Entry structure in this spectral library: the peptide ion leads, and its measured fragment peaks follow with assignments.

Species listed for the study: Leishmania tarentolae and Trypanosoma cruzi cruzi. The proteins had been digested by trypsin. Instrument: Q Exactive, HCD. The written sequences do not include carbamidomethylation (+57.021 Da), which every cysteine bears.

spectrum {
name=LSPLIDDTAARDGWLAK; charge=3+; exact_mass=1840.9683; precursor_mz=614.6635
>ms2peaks
129.102 254 [y1-H2O]
130.065 73
130.086 164 [y1-NH3]
136.075 39
147.113 266 [y1]
155.117 41
157.097 51
159.092 69 [immonium W]
167.118 93
171.113 51
173.129 279 [a2]
175.119 72
183.149 1000
185.092 42
195.113 108
199.180 75
200.139 53 [y2-H2O]
201.123 229 [b2]
210.025 139
211.144 662
218.150 268 [y2]
239.971 141
257.982 63
280.165 51 [b3-H2O]
298.176 63 [b3]
308.195 36
324.228 63 [int PLI]
331.234 75 [y3]
357.069 38
438.235 73
439.255 37 [int PLID]
458.272 90
509.273 35
518.283 114
544.797 80 [y10++]
547.958 135 [y15+++]
554.281 37 [int PLIDD]
566.811 651
574.335 80 [y5]
602.307 73 [y11++]
605.340 405
642.325 37
659.823 147 [y12++]
678.357 147
704.409 128
716.366 328 [y13++]
772.907 186 [y14++]
775.450 90
821.434 131 [y15++]
825.424 259
889.496 67
916.495 36 [y8]
938.506 113
946.510 178
987.535 36 [y9]
1035.563 577
1101.487 87
1132.610 99
1172.535 46
1203.618 39 [y11]
1214.581 74
1285.620 73
1318.636 103 [y12]
1431.718 43 [y13]
}
Estimated probability: 99%

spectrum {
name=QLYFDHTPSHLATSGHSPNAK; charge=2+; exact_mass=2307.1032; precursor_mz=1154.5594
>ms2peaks
170.791 36
178.054 86
184.149 34
210.025 142
212.103 103 [int PN]
214.155 88 [a2]
218.150 53 [y2]
225.100 55 [int SH]
228.085 37
239.113 63 [int HT]
242.150 128 [b2]
252.248 36
254.725 41
283.141 84 [int PNA]
332.192 68 [y3]
334.189 41
370.171 46 [int SPNA]
387.204 53 [b3-H2O]
405.213 89 [b3]
429.246 1000 [y4]
489.027 89
498.267 64 [y5-H2O]
499.264 52
516.277 390 [y5]
575.015 43
649.301 199 [b5-H2O]
653.336 119 [y6]
667.318 54
710.358 113 [y7]
759.347 82
787.342 146 [b6-NH3]
797.393 151 [y8]
804.370 139 [b6]
814.361 43
821.914 72
855.428 48
860.395 115
887.408 92 [b7-H2O]
888.394 266 [b7-NH3]
898.433 107 [y9]
905.412 285 [b7]
969.475 160 [y10]
975.460 87
1082.552 58 [y11]
1137.531 68
1146.056 115 [prec-NH3++]
1173.582 61
1219.642 82
1339.628 53 [b11]
1354.712 66
1355.708 73
1385.678 80 [y14-H2O]
1403.699 583 [y14]
1504.744 169 [y15]
1641.814 156 [y16]
1642.779 91
1747.778 51
1756.834 59 [y17]
1775.822 89 [b16-NH3]
1844.818 56
1861.844 60 [b17-H2O]
1862.889 65
2077.649 58
}
Estimated probability: 99%

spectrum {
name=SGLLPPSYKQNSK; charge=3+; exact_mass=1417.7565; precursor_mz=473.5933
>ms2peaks
98.060 170
101.071 64 [immonium Q]
110.072 260
115.022 67
117.066 383 [a2]
120.081 207
126.055 183
129.102 537 [y1-H2O]
130.087 124 [y1-NH3]
136.076 205 [immonium Y]
143.118 179 [int GL-CO]
145.061 343 [b2]
147.113 146 [y1]
160.043 221
167.118 79 [int PP-CO]
171.047 63
171.113 104 [int GL]
175.119 154
176.020 162
178.053 425
183.149 394 [int LP-CO]
185.091 117 [int PS]
185.165 174
195.112 133 [int PP]
199.180 353 [int LL-CO]
200.181 54
211.144 212 [int LP]
213.124 148
213.160 109
227.175 92 [int LL]
230.150 54 [a3]
234.145 101 [y2]
237.123 263
240.135 85 [b3-H2O]
246.181 97
254.138 54
258.098 69
258.144 1000 [b3]
261.145 118
262.056 531
275.125 150
282.144 63 [int PPS]
433.135 56
445.088 53
476.248 460 [y4]
489.247 113
515.772 78 [y9-H2O++]
516.268 78 [y9-NH3++]
524.775 950 [y9++]
536.387 59
545.795 60
581.314 105 [y10++]
604.335 61 [y5]
610.317 61
680.379 83
681.384 108
700.347 67
799.386 55
805.369 65
848.471 94
854.435 209 [y7]
934.464 85 [y8-NH3]
951.490 805 [y8]
1048.546 180 [y9]
}
Estimated probability: 99%